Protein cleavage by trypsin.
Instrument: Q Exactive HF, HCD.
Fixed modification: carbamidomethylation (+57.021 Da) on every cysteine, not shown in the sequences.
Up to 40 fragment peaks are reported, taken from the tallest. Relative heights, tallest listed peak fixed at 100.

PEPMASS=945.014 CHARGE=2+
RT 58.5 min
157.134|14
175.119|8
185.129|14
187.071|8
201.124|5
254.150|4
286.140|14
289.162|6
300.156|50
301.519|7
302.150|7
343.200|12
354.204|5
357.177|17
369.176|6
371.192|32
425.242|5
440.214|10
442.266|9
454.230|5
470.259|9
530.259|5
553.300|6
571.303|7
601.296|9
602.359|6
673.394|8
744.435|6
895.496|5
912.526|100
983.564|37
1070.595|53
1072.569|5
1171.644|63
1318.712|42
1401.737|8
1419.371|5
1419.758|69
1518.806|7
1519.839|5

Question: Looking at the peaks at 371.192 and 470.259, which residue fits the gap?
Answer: Peak-to-peak difference 99.067; matches valine (V), residue mass 99.068.

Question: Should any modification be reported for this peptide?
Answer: The answer is no.

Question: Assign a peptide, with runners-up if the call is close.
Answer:
1. ALDAVTFTSAPAAASLLNR - 0.99

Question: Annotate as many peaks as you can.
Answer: a(2) 157.134 | y(1) 175.119 | b(2) 185.129 | internal-DA 187.071 | internal-VT 201.124 | internal-DAV 286.140 | y(2) 289.162 | b(3) 300.156 | a(4) 343.200 | internal-TSAP 357.177 | b(4) 371.192 | a(5) 442.266 | b(5) 470.259 | b(6)-H2O 553.300 | b(6) 571.303 | y(5) 602.359 | y(6) 673.394 | y(7) 744.435 | y(9)-NH3 895.496 | y(9) 912.526 | y(10) 983.564 | y(11) 1070.595 | y(12) 1171.644 | y(13) 1318.712 | y(14)-H2O 1401.737 | y(14) 1419.758

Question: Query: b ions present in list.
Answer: b2, b3, b4, b5 and b6.

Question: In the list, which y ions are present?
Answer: y1, y2, y5, y6, y7, y9, y10, y11, y12, y13 and y14.

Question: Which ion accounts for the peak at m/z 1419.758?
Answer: m/z 1419.758: y(14), the last 14 residues (TFTSAPAAASLLNR), charge 1+.

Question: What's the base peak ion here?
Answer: The annotation at m/z 912.526 is y(9), which stands for the last 9 residues (PAAASLLNR), charge 1+.